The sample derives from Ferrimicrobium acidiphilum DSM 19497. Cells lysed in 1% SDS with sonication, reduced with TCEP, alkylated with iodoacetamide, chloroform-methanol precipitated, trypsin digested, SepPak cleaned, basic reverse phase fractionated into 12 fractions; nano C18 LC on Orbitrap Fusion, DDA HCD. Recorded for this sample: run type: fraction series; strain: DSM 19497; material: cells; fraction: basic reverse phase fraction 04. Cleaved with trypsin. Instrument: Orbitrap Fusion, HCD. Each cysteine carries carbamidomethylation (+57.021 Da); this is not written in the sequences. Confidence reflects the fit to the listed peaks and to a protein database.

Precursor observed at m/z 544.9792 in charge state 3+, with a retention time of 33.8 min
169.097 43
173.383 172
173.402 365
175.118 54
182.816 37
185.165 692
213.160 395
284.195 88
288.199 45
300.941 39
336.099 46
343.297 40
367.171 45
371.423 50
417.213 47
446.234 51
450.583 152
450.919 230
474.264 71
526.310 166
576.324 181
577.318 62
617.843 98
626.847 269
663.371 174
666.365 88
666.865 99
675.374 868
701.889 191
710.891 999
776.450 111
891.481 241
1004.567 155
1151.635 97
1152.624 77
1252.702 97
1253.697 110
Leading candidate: VIAPTFIDLHTHLR (confidence 0.99)
Calculated mass: 1631.9148 Da; Precursor mass error: +0.6 ppm; Matched intensity: 85%; Cleavages seen: 11 of 13; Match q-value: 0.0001; Neutral mass: 1631.916 Da; Residues the ladder does not order: V1-I2, T11-H12
Interpreted peaks: 710.89 y12^2, 675.37 y11^2, 185.17 a2, 213.16 b2, 626.85 y10^2, 891.48 y7, 450.92 y11^3 13C, 701.89 y12-18^2, 576.32 y9^2, 663.37 y5, 526.31 y4, 1004.57 y8, 450.58 y11^3, 776.45 y6, 1253.70 y10 13C, 666.87 y11-17^2, 617.84 y10-18^2, 1151.64 y9, 1252.70 y10, 284.20 b3, 666.37 y11-18^2, 474.26 y12^3, 175.12 y1, 417.21 internal-APTF, 288.20 y2, 169.10 internal-AP